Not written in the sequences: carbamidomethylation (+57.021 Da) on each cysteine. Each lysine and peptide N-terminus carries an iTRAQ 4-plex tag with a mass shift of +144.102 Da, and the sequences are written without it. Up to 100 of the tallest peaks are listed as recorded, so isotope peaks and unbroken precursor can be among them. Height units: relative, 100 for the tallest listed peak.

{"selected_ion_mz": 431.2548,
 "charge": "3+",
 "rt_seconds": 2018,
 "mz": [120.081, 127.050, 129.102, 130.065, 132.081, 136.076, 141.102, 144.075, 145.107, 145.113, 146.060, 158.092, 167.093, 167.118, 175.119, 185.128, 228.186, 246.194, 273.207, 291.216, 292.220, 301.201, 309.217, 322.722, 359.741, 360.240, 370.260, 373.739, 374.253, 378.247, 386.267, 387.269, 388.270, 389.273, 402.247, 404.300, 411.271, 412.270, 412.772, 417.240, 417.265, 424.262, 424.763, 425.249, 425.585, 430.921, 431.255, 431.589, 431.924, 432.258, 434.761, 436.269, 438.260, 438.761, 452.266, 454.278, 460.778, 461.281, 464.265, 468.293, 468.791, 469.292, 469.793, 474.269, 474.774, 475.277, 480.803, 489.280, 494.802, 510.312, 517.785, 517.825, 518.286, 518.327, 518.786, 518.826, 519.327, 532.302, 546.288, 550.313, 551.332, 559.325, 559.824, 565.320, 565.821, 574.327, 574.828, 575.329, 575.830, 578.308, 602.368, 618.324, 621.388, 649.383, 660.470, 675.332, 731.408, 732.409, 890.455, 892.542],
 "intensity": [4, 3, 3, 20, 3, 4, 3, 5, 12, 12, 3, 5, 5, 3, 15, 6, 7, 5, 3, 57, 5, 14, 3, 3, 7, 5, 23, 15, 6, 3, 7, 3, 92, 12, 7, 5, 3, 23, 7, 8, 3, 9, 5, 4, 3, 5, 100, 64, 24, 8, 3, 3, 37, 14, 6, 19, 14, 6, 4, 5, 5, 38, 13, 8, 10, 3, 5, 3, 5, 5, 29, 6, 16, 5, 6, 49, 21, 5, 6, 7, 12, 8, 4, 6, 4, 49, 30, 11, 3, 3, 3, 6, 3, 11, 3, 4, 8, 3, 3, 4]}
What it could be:
  LSKEEIER, probability 0.99
PTMs: only the fixed ones | Error: +3.0 ppm | Share of listed intensity explained: 33% | Order not fixed by the main ion series: none
Fragment assignments: y1-NH3 at 158.092, y1 at 175.119, b3^2 at 309.217, b4^2 at 373.739, y3 at 417.240, precursor-H2O^3 at 425.249, precursor-H2O^3+i at 425.585, precursor^3 at 431.255, precursor^3+i at 431.589, precursor^3+2i at 431.924, precursor^3+3i at 432.258, b5^2 at 438.260, b5^2+i at 438.761, y6^2 at 474.269, b6^2 at 494.802, y7^2 at 517.785, y7^2+i at 518.286, y7^2+2i at 518.786, y4 at 546.288, b7-H2O^2 at 550.313, b7^2 at 559.325, b7^2+i at 559.824, y5 at 675.332

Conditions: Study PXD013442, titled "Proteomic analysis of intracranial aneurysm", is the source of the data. This one is from Homo sapiens. Proteins were subjected to digestion with trypsin. Instrument: LTQ Orbitrap, HCD.